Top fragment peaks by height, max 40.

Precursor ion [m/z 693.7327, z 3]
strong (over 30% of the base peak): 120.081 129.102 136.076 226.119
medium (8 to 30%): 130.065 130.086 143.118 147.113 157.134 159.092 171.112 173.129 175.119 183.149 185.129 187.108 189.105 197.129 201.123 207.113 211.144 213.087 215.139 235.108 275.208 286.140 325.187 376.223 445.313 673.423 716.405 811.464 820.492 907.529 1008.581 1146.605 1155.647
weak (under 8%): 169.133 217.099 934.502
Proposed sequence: ALKPQVSSIFTSFLDGLKK (very high, 99%)
Molecular formula: C97H159N23O27
Theoretical neutral mass: 2078.1776 Da
Matched intensity: 54%
Specificity: one end was not made by the enzyme
Order taken from the database: A1-L2, K3-S8, L14-D15, G16-L17
Interpreted peaks: [(129.102, "y1-H2O+"), (120.081, "immonium F"), (157.134, "a2+"), (445.313, "y4+"), (185.129, "b2+"), (147.113, "y1+"), (907.529, "y8+"), (1008.581, "y9+"), (1155.647, "y10+"), (275.208, "y2+"), (325.187, "internal-PQV"), (197.129, "b4-NH3++"), (820.492, "y7+"), (286.140, "internal-LDG"), (130.086, "y1-NH3+"), (673.423, "y6+"), (811.464, "b8+")]

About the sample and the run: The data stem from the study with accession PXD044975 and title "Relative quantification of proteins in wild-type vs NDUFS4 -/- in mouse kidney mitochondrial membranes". The sample derives from Mus musculus. Conditions of this sample: material: kidney mitochondrial membranes; genotype: wild type; health: healthy; time: age 4-5 weeks. Enzyme: trypsin. Which instrument and fragmentation? Q Exactive HF and HCD.